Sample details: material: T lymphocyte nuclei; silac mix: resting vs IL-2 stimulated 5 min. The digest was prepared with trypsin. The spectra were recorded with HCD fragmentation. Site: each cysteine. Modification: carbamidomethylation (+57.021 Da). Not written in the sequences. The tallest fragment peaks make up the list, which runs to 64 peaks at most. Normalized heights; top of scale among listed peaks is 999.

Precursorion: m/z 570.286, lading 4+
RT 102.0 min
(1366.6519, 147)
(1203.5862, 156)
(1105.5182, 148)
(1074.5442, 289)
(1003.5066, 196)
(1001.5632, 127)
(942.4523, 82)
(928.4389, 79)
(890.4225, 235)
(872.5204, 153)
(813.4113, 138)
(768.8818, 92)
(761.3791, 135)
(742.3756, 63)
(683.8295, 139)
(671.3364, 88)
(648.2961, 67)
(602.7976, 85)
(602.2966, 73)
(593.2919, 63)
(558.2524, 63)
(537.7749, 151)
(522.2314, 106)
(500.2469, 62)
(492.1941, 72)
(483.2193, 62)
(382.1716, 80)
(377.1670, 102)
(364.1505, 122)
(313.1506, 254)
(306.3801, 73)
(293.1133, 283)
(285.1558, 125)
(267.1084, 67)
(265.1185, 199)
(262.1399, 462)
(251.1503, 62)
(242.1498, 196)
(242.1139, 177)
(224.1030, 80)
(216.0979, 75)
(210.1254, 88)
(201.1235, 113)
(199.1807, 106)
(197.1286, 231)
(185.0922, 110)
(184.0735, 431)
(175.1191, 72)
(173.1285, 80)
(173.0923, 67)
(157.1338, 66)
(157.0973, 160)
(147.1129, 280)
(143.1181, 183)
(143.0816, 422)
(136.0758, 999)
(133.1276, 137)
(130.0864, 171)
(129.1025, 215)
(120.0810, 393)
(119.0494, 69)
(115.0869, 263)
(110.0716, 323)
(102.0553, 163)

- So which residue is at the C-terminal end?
  K = lysine.

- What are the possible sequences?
  AAVPSGASTGIYEALELRDN[+0.9840]DK [0.99]

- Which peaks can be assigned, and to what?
  136.0758  immonium Y
262.1399  y2
143.0816  b2
1074.5442  y9
293.1133  internal YE
147.1129  y1
115.0869  a2
313.1506  internal PSGA
890.4225  y7
197.1286  internal VP
129.1025  y1-H2O
265.1185  internal YE-CO
1003.5066  y8
242.1498  b3
242.1139  internal PSG
130.0864  y1-NH3
102.0553  immonium E
157.0973  internal PS-CO
1203.5862  y10
537.7749  y9²⁺
1366.6519  y11
683.8295  y11²⁺
761.3791  y6
364.1505  internal YEA
185.0922  internal PS
377.1670  y3
768.8818  y13²⁺
602.7976  y10²⁺ iso1
224.1030  internal PSG-H2O
216.0979  internal SGA
602.2966  y10²⁺
492.1941  y4
648.2961  y5
742.3756  b9
593.2919  y10-H2O²⁺
500.2469  internal LRDN[+0.9840]